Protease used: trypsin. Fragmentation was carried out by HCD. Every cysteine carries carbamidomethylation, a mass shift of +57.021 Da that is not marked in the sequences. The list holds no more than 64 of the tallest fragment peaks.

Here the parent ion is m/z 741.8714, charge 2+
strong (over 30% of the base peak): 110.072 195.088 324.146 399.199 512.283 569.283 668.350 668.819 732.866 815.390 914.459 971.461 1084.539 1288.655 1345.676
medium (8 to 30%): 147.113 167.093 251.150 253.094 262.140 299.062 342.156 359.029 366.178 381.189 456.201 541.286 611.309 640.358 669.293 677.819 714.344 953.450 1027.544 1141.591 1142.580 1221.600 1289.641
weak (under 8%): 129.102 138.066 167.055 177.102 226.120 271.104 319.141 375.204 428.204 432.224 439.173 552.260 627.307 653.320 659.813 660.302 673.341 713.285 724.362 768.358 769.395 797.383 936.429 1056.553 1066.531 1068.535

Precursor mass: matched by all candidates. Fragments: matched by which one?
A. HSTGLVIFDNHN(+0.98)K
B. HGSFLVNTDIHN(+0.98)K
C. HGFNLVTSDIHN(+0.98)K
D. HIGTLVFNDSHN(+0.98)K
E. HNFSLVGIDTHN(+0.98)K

Answer: C

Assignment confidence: 99%
Peak identities: 110.072 (immonium H), 129.102 (y1-H2O), 147.113 (y1), 167.093 (a2), 195.088 (b2), 251.150 (int(IH)), 253.094 (int(HN(+0.98))), 262.140 (y2), 319.141 (int(GFN)), 324.146 (b3-H2O), 342.156 (b3), 366.178 (int(DIH)), 375.204 (int(FNL)), 381.189 (y3-H2O), 399.199 (y3), 428.204 (a4), 432.224 (int(GFNL)), 439.173 (b4-NH3), 456.201 (b4), 512.283 (y4), 541.286 (a5), 552.260 (b5-NH3), 569.283 (b5), 611.309 (b11++), 627.307 (y5), 640.358 (a6), 659.813 (b12-H2O++), 660.302 (b12-NH3++), 668.350 (b6), 668.819 (b12++), 673.341 (y12++), 714.344 (y6), 732.866 (parent-H2O++), 769.395 (b7), 797.383 (y7-H2O), 815.390 (y7), 914.459 (y8), 953.450 (b9-H2O), 971.461 (b9), 1027.544 (y9), 1056.553 (a10), 1066.531 (b10-H2O), 1084.539 (b10), 1141.591 (y10), 1221.600 (b11), 1288.655 (y11), 1345.676 (y12)